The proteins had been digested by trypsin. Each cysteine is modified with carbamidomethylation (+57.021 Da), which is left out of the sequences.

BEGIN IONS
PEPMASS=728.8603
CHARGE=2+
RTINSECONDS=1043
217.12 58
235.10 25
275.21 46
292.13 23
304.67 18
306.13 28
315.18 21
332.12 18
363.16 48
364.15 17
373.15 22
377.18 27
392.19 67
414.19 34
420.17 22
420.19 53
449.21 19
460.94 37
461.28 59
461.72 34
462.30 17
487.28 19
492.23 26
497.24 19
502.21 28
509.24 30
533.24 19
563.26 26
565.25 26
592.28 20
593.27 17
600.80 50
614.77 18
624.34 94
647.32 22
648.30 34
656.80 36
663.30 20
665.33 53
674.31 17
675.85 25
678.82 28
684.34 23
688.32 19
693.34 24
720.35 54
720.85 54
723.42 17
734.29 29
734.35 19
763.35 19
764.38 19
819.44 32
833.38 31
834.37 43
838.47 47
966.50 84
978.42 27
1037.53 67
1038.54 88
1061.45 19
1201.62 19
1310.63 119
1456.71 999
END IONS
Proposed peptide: AGQYAENVYWKK (prob. 99%)
Modifications: none; Chemical formula: C68H97N17O19; Backbone bonds with an ion: 9 of 11; Neutral mass: 1455.706 Da; Residues the ladder does not order: G2-Q3, E6-N7
Annotated peaks:
y2	275.21
internal-YAE	364.15
internal-NVY	377.18
b4	420.19
y3	461.28
internal-NVYW	563.26
y9-17^2	592.28
y9^2	600.80
y4	624.34
y11-18^2	684.34
y11^2	693.34
p-17^2	720.35
p-17^2 13C	720.85
y5	723.42
b7	734.29
b8	833.38
y7	966.50
b9-18	978.42
y8	1037.53
b11	1310.63
p	1456.71